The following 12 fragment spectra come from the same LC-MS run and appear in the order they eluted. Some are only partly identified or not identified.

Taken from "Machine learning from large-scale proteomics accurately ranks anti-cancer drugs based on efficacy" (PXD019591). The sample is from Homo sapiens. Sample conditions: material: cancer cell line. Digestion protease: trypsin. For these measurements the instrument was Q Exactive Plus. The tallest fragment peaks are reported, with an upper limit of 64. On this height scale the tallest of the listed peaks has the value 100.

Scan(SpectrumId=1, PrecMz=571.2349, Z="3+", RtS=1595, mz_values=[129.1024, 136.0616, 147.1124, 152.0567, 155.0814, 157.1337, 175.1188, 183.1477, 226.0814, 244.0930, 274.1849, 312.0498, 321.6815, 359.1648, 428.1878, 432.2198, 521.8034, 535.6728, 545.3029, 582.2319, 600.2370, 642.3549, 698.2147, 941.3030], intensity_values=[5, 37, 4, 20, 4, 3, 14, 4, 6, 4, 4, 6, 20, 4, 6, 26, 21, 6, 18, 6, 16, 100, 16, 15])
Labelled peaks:
y5: 642.35
y3: 432.22
y5(2+): 321.68
y4: 545.30
b6: 698.21
b6-H3PO4: 600.24
b8: 941.30
y1: 175.12
internal-EN-H2O: 226.08
b9(2+): 535.67
b4-H3PO4: 428.19
internal-EN: 244.09
b3: 359.16
Peptide matches:
1) SRDS[Phospho]GDENEPIQER | high, 95%

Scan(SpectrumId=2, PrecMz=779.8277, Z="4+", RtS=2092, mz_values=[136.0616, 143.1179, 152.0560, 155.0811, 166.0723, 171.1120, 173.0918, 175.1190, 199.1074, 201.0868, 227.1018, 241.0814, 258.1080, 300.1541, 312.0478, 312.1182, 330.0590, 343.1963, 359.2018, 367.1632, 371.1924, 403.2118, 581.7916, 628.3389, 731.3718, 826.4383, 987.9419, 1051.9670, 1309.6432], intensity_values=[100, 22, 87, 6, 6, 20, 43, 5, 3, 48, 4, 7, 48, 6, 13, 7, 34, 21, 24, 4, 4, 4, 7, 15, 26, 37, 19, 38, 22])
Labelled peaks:
b2: 201.09
b3: 258.11
a2: 173.09
y20-H3PO4(2+): 1051.97
y8-H3PO4: 826.44
y3: 359.20
y12-H3PO4: 1309.64
internal-GL-CO: 143.12
a4: 343.20
internal-GL: 171.11
y18-H3PO4(2+): 987.94
y6-H3PO4: 628.34
internal-EGL: 300.15
y1: 175.12
b4: 371.19
internal-PE: 227.10
internal-PT: 199.11
Peptide matches:
1) AEGLEEADTGASGC[Carbamidomethyl]HSHPEEQPTSIS[Phospho]PSR | moderate, 75%
2) AEGLEEADTGASGC[Carbamidomethyl]HSHPEEQPTS[Phospho]ISPSR | very low, 15%
The fragments leave the site open.

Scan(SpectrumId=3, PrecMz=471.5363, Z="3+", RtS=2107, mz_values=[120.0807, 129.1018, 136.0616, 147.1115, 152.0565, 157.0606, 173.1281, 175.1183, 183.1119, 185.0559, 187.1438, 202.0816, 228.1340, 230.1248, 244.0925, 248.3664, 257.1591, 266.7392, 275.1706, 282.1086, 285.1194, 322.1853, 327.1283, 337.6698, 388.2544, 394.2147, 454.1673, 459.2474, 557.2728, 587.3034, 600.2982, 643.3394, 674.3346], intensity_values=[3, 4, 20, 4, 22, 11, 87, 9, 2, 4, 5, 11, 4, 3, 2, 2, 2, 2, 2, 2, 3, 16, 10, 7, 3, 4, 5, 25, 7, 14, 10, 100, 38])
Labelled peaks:
y5: 674.33
y3: 459.25
y2: 322.19
y4: 587.30
b2: 202.08
y1: 175.12
y9-H3PO4(2+): 557.27
y5(2+): 337.67
b2-NH3: 185.06
y6(2+): 394.21
b3-H3PO4: 285.12
y3(2+): 230.12
F immonium: 120.08
Peptide matches:
1) SNT[Phospho]ENLSQHFR | very high, 99%

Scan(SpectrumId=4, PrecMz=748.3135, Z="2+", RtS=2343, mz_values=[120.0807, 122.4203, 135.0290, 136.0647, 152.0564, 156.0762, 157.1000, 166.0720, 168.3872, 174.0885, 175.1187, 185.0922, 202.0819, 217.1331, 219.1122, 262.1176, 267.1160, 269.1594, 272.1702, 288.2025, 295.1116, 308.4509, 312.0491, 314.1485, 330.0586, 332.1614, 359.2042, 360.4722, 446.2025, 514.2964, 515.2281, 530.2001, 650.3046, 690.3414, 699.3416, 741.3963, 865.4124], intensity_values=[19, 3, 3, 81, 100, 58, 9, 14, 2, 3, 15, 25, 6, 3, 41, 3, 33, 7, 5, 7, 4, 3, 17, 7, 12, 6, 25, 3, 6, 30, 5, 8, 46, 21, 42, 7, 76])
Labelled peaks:
y8-H3PO4: 865.41
y6: 699.34
y3: 359.20
b2: 185.09
F immonium: 120.08
y1: 175.12
a2: 157.10
b3-H2O: 314.15
b3: 332.16
b4: 446.20
b5-H2O: 515.23
y2: 272.17
Peptide matches:
1) SPFNSPS[Phospho]PQDSPR | moderate, 80%
2) SPFNS[Phospho]PSPQDSPR | very low, 20%
The fragments leave the site open.

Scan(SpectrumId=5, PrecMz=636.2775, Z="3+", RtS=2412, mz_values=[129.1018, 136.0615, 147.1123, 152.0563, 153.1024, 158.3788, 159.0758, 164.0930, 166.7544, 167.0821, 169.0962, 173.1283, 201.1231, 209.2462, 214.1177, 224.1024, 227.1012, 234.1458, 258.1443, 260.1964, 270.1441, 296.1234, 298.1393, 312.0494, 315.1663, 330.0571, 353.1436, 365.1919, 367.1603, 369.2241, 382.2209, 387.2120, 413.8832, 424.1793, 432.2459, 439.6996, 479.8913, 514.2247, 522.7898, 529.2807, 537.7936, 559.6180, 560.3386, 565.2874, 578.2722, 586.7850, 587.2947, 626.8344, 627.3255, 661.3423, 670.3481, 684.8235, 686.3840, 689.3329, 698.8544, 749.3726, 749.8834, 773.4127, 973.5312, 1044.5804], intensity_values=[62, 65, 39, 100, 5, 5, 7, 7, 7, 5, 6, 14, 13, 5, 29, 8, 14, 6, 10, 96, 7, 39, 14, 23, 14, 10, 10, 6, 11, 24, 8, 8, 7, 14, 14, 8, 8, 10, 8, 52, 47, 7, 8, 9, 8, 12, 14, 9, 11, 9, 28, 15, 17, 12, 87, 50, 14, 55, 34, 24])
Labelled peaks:
y2: 260.20
y1-H2O: 129.10
y8-H3PO4: 773.41
y1: 147.11
y10-H3PO4: 973.53
b3: 214.12
y7-H3PO4: 686.38
y13(2+): 684.82
y4: 432.25
b4: 315.17
internal-PEA: 298.14
internal-GVT: 258.14
y11-H3PO4(2+): 522.79
y8-H3PO4(2+): 387.21
y5: 560.34
Peptide matches:
1) GGVTGS[Phospho]PEASISGS[Phospho]KGDLK | moderate, 75%
2) GGVTGS[Phospho]PEASIS[Phospho]GSKGDLK | very low, 20%
The fragments leave the site open.

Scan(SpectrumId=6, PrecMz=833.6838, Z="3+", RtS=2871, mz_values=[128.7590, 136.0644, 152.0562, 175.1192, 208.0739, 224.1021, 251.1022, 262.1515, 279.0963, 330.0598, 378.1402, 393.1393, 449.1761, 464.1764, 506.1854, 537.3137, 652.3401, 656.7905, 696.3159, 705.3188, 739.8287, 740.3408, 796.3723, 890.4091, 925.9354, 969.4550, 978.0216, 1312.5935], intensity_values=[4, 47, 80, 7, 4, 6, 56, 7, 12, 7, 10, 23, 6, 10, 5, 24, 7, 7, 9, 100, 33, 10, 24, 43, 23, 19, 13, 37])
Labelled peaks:
y12(2+): 705.32
a2: 251.10
y16-H3PO4(2+): 890.41
y11: 1312.59
y13-H3PO4(2+): 739.83
y14-H3PO4(2+): 796.37
y4: 537.31
y17-H3PO4(2+): 925.94
b3: 393.14
y18-H3PO4(2+): 969.46
b2: 279.10
b4: 464.18
internal-IS[Phospho]P: 378.14
y12-H2O(2+): 696.32
y2: 262.15
y1: 175.12
y5: 652.34
y11(2+): 656.79
Peptide matches:
1) DYNASASTIS[Phospho]PPSSMEEDKFSR | very high, 99%

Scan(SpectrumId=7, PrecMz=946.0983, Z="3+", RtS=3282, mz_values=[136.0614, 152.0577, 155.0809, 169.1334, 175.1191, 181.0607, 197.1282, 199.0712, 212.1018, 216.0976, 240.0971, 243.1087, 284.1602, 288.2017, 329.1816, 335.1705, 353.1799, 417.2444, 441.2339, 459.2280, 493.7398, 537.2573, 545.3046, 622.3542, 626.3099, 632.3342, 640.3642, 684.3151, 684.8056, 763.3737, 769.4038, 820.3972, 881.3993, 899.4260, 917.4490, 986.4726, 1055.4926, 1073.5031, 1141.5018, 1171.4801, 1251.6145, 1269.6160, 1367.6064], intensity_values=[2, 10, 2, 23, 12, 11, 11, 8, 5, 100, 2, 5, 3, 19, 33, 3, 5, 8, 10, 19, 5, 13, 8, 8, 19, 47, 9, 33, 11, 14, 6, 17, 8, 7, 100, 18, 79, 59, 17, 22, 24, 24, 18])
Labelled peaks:
y8: 917.45
b2: 216.10
y10-H3PO4: 1073.50
y5: 632.33
internal-PTLEQD: 684.32
b3: 329.18
y12-H3PO4: 1269.62
internal-PV-CO: 169.13
y10: 1171.48
y8(2+): 459.23
y2: 288.20
y9-H3PO4: 986.47
y12: 1367.61
y7: 820.40
y6: 763.37
y10-H3PO4(2+): 537.26
y1: 175.12
internal-PV: 197.13
internal-PTLE: 441.23
b6: 640.36
b2-NH3: 199.07
b6-H2O: 622.35
y4: 545.30
y3: 417.24
b7: 769.40
y9-H3PO4(2+): 493.74
internal-QN: 243.11
internal-NP: 212.10
internal-PVS: 284.16
internal-PG: 155.08
Peptide matches:
1) SQLPTLEQDGGTQNPVSS[Phospho]PGMSQELR | very high, 99%

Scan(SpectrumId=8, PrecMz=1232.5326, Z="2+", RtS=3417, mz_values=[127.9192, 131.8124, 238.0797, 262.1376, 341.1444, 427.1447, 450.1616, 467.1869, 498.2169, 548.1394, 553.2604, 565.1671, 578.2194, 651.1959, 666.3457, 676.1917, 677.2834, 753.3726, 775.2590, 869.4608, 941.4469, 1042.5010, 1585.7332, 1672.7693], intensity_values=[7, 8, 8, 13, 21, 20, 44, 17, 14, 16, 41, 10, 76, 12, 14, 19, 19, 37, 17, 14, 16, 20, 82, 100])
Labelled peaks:
y15: 1672.77
y14: 1585.73
y4: 553.26
y6: 753.37
internal-PDQ: 341.14
y9: 1042.50
b6-NH3: 676.19
b7-NH3: 775.26
b5-H3PO4: 467.19
b5-NH3: 548.14
y8: 941.45
y5: 666.35
y2: 262.14
b5: 565.17
Peptide matches:
1) QGS[Phospho]PDQVSPVSEMTSTSLYQDK | high, 90%

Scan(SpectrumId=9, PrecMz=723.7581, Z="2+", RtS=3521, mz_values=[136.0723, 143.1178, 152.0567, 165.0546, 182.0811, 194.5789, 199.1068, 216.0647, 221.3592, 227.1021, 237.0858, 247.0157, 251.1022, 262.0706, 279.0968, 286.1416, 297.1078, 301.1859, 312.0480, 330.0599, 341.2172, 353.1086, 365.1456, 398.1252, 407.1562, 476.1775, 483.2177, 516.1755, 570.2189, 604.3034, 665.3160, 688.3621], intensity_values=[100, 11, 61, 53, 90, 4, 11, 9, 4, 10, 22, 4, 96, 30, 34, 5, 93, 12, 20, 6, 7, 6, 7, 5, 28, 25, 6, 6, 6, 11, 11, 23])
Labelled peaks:
a2: 251.10
y2: 297.11
y1: 182.08
b2: 279.10
b3: 407.16
b4: 570.22
internal-GID: 286.14
Peptide matches:
1) DYQYS[Phospho]DQGIDY | high, 95%

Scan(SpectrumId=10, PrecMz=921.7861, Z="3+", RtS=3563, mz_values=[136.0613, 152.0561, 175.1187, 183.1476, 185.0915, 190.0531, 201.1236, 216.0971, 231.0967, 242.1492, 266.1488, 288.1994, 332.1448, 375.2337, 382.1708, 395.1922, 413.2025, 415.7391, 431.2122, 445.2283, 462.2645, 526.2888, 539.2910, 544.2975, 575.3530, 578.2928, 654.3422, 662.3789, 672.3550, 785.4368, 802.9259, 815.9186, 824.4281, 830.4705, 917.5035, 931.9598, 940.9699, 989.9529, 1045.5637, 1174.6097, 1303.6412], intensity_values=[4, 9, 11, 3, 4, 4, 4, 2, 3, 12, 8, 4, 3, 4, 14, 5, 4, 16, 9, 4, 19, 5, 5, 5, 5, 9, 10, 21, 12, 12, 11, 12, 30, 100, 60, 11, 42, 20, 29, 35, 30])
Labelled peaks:
y8: 830.47
y9: 917.50
y18-H3PO4(2+): 940.97
y11: 1174.61
y12: 1303.64
y10: 1045.56
y6: 662.38
y18(2+): 989.95
y4: 462.26
y8(2+): 415.74
b6: 672.36
b7: 785.44
internal-IQ: 242.15
y1: 175.12
b6-H2O: 654.34
b4: 431.21
y5: 575.35
b5: 544.30
b5-H2O: 526.29
b2: 201.12
b4-H2O: 413.20
y3: 375.23
internal-PS: 185.09
y2: 288.20
internal-TTEI: 445.23
internal-TE: 231.10
internal-TTE: 332.14
internal-SQ: 216.10
Peptide matches:
1) VTTEIQLPSQS[Phospho]PVEEQSPASLSSLR | high, 85%
2) VTTEIQLPS[Phospho]QSPVEEQSPASLSSLR | very low, 10%
The fragments leave the site open.

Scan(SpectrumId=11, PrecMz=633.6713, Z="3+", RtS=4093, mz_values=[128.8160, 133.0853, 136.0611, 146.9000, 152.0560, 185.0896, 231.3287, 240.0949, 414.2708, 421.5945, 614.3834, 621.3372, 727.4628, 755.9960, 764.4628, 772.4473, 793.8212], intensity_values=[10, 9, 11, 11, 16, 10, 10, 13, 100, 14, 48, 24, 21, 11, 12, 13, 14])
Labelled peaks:
y4: 414.27
y6: 614.38
b6: 621.34
y7: 727.46
b2-NH3: 240.09
Peptide matches:
1) QQPPLGPSS[Phospho]SLLSLPGLK | very low, 20%
2) QQPPLGPSSS[Phospho]LLSLPGLK | very low, 20%
3) QQPPLGPS[Phospho]SSLLSLPGLK | very low, 20%
4) none of these | low, 40%
The fragments leave the site open.

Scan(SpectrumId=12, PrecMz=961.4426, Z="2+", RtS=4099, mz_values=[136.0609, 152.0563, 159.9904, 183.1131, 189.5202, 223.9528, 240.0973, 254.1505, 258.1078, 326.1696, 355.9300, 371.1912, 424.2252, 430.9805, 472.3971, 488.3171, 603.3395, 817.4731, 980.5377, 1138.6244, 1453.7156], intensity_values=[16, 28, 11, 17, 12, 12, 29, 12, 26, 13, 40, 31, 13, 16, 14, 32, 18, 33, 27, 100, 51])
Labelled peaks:
y13: 1453.72
y7: 817.47
y4: 488.32
b4-H3PO4: 371.19
y8: 980.54
b3-H3PO4: 258.11
y5: 603.34
Peptide matches:
1) TS[Phospho]SIADEGTYTLDSILR | low, 45%
2) T[Phospho]SSIADEGTYTLDSILR | very low, 20%
3) TSS[Phospho]IADEGTYTLDSILR | very low, 20%
The fragments leave the site open.